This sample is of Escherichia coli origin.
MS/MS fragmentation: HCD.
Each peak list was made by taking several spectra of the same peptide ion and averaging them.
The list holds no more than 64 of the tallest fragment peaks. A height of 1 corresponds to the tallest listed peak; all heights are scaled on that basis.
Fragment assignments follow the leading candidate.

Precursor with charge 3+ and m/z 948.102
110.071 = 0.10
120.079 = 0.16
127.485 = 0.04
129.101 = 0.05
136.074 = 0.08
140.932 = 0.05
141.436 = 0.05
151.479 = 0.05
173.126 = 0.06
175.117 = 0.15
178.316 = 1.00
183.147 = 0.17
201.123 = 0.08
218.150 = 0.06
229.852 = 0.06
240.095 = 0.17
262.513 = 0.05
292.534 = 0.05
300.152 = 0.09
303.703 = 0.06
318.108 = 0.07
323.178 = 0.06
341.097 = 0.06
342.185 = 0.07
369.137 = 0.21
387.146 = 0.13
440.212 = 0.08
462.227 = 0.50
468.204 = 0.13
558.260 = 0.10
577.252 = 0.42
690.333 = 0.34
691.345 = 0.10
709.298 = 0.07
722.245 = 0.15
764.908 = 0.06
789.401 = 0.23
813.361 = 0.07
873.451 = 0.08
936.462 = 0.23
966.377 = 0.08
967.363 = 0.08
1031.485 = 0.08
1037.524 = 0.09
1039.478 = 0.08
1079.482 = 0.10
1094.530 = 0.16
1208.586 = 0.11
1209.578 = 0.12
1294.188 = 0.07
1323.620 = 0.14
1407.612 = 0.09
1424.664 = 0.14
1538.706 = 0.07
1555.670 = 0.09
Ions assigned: {"175.12": "y1", "462.23": "y4", "577.25": "y5", "690.33": "y6", "789.40": "y7", "936.46": "y8", "1037.52": "y9", "1094.53": "y10", "1208.59": "y11", "1323.62": "y12", "1424.66": "y13", "1555.67": "y14", "240.10": "b2", "369.14": "b3", "468.20": "b4", "1407.61": "y13-NH3", "440.21": "a4", "300.15": "GEI internal", "342.19": "PLM internal", "558.26": "PLMTD internal", "120.08": "imm(F)", "136.07": "imm(Y)", "691.35": "y6 13C", "1209.58": "y11 13C"}
Proposed sequence: E(pyro)QEVYM(ox)GEIPLMTDNGTFVIN(deam)GTER
How sure: moderate
Also possible: E(pyro)QEVYMGEIPLM(ox)TDNGTFVIN(deam)GTER [very weak]
Same sequence; the site is what is uncertain.
Protein: DNA-directed RNA polymerase subunit beta (rpoB, P0A8V2) | Location: 119-143